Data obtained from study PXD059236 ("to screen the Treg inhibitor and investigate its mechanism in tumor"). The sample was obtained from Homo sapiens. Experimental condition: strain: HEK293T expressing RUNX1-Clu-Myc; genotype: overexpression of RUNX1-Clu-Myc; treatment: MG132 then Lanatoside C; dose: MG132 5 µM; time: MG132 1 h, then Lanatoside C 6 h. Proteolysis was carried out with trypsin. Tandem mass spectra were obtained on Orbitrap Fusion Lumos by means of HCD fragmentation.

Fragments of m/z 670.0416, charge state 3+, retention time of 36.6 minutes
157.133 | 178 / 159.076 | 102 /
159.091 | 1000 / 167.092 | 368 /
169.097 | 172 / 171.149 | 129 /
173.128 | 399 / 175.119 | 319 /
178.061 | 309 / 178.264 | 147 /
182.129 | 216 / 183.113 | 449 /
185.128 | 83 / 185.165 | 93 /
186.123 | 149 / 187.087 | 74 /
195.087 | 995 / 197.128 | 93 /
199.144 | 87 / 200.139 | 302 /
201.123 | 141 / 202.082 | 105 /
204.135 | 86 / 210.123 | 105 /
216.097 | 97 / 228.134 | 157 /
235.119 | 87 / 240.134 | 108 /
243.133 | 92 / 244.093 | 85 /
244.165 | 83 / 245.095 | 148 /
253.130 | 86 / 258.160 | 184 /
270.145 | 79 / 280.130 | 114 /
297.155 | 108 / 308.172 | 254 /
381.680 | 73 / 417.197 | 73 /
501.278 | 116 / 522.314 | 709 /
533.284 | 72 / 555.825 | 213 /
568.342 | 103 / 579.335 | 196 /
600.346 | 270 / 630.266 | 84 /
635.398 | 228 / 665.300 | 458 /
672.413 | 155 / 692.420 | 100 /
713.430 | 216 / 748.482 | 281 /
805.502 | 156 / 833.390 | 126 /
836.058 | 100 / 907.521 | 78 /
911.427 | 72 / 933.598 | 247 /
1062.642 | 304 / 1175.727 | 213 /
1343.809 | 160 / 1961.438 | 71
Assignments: 175.12 (y1), 522.31 (y4), 635.40 (y5), 748.48 (y6), 933.60 (y7), 1062.64 (y8), 1175.73 (y9), 1343.81 (y11), 672.41 (y11++), 907.52 (y15++), 195.09 (b2), 308.17 (b3), 665.30 (b6), 381.68 (b7++), 833.39 (b8), 417.20 (b8++), 167.09 (a2)
Match: GHLENNPALEK(+57.02)LLPHIR [moderate, 70%]